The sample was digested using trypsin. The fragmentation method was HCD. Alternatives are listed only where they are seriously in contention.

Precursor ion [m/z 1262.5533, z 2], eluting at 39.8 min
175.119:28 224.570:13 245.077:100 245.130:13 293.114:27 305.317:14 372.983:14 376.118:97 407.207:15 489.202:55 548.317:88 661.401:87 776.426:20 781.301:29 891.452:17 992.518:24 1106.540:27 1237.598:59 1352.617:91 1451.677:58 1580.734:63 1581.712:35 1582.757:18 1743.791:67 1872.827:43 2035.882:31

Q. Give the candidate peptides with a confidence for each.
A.
1. DEMLYEYEVDMNTDDLPYLR (confidence 99%)

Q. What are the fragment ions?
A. y(1) at 175.119 | b(2) at 245.077 | internal ML at 245.130 | internal YE at 293.114 | b(3) at 376.118 | b(4) at 489.202 | y(4) at 548.317 | y(5) at 661.401 | y(6) at 776.426 | b(6) at 781.301 | y(7) at 891.452 | y(8) at 992.518 | y(9) at 1106.540 | y(10) at 1237.598 | y(11) at 1352.617 | y(12) at 1451.677 | y(13) at 1580.734 | y(14) at 1743.791 | y(15) at 1872.827 | y(16) at 2035.882

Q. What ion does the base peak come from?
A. m/z 245.077 is due to b(2), that is, the first 2 residues (DE), charge 1+.

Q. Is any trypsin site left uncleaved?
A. Zero missed sites.

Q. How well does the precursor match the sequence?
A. From the calculated m/z, 1262.5484, an error of +3.9 ppm follows.